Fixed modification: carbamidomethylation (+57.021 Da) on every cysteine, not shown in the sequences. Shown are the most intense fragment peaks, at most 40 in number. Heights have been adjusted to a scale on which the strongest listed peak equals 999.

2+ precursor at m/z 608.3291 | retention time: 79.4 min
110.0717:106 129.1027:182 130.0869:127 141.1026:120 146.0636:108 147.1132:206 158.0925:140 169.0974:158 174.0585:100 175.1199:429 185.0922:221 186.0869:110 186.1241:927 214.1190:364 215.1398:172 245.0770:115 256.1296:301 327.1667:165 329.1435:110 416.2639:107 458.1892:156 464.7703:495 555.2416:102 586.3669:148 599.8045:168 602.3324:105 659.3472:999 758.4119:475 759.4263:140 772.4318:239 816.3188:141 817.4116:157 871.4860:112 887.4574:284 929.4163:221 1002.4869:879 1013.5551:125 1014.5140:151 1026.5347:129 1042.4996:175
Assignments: H immonium 110.0717; y1-NH3 158.0925; y1 175.1199; b2-H2O 185.0922; b3-H2O 256.1296; b4-H2O 327.1667; parent-NH3^2+ 599.8045; y7 871.4860; y9 1013.5551
What it could be:
- TTAALVEHAFR (high, 90%)
Modified residues: none; Molecular formula: C54H86N16O16; Precursor error: +2.4 ppm; Matched intensity: 18%; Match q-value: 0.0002; Organism: Homo sapiens

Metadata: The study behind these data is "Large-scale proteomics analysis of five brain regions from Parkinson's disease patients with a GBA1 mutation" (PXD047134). The origin of the sample is Homo sapiens. Sample details: material: brain tissue; clinical group: idiopathic Parkinson's disease. The peptides come from proteins digested with trypsin. How were the spectra acquired? On Q Exactive HF, using HCD.